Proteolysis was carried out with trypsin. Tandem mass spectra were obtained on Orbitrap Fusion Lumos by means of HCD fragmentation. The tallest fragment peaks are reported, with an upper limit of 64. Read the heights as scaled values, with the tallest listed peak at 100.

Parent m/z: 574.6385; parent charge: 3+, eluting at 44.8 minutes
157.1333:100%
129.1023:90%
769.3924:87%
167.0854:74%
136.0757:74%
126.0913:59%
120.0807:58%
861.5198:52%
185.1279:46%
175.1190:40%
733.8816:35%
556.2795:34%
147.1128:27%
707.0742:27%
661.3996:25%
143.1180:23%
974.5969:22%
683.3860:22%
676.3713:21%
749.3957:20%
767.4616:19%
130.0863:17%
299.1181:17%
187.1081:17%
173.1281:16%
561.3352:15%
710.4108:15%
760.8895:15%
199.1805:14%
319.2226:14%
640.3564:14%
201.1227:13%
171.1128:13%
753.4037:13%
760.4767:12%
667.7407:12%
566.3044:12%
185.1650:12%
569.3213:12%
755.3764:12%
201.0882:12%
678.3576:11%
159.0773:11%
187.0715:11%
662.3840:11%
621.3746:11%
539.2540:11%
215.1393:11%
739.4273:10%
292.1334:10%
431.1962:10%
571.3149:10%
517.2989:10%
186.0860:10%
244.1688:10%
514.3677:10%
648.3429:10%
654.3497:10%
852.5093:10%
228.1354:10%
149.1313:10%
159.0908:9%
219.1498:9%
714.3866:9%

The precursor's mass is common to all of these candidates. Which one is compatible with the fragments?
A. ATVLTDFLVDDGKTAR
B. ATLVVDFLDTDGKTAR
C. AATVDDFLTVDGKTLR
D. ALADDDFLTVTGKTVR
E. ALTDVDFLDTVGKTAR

D, that is, ALADDDFLTVTGKTVR.

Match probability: 99%
Peak assignments:
y(1) 175.1190
y(6) 661.3996
y(7) 760.4767
y(8) 861.5198
y(9) 974.5969
y(10)++ 561.3352
y(12)++ 676.3713
y(13)++ 733.8816
y(14)++ 769.3924
b(2) 185.1279
y(14)-NH3++ 760.8895
a(2) 157.1333
immonium F 120.0807